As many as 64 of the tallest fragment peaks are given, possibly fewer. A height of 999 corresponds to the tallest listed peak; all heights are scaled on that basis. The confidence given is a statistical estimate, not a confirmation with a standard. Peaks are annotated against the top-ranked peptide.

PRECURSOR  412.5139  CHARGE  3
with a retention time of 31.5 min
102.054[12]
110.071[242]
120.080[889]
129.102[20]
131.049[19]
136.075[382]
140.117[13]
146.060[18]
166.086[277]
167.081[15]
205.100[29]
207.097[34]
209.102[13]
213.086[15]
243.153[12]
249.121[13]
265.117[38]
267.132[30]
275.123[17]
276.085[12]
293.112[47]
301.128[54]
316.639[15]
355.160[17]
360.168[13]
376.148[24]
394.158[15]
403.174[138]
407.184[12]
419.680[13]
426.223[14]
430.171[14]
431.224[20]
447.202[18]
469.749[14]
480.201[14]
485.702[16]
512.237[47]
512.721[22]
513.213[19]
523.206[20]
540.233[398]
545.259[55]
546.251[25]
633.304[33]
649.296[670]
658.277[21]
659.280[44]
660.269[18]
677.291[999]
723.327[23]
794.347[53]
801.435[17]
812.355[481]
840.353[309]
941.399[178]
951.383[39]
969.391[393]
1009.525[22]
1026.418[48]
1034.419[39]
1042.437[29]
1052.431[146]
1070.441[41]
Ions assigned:
y1 +F 166.09
y2 +T 267.13
b3 +MDR 403.17
b4 +H 540.23
b5 +H 677.29
b6 +Y 840.35
b7 +E 969.39
b8 +T 1070.44
y2-H2O 249.12
b4-NH3 523.21
b5-H2O 659.28
b5-NH3 660.27
b7-H2O 951.38
b8-H2O 1052.43
a4 512.24
a5 649.30
a6 812.36
a7 941.40
int(YE-CO) 265.12
int(HH) 275.12
int(YE) 293.11
int(HY) 301.13
int(YET-H2O) 376.15
int(YET) 394.16
int(HYE) 430.17
int(RHH) 431.22
int(DRHH) 546.25
Imm-E 102.05
Imm-H 110.07
Imm-F 120.08
Imm-Y 136.08
Possible sequences:
#1 MDRHHYETF (very high, 99%)
Mods: none
Molecular formula: C54H74N16O16S
Calculated mass: 1234.5189 Da
Precursor mass error: +0.8 ppm
Share of listed intensity explained: 89%
Cleavages seen: 6 of 8
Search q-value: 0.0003
Protein match: Extracellular serine/threonine protein kinase FAM20C (FAM20C, Q8IXL6)
Protein positions: 457-465

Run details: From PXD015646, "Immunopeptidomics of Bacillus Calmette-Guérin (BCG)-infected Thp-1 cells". Experimental condition: organism: Homo sapiens infected with Mycobacterium bovis BCG; strain: THP-1; material: macrophage-like cells (PMA-differentiated); treatment: infection with BCG-GFP; extract: HLA class I-bound peptides (W6/32 immunoprecipitation); fraction: pooled odd HPLC fractions. Digestion protocol: none (no protease). Mass spectrometer: Orbitrap Fusion Lumos.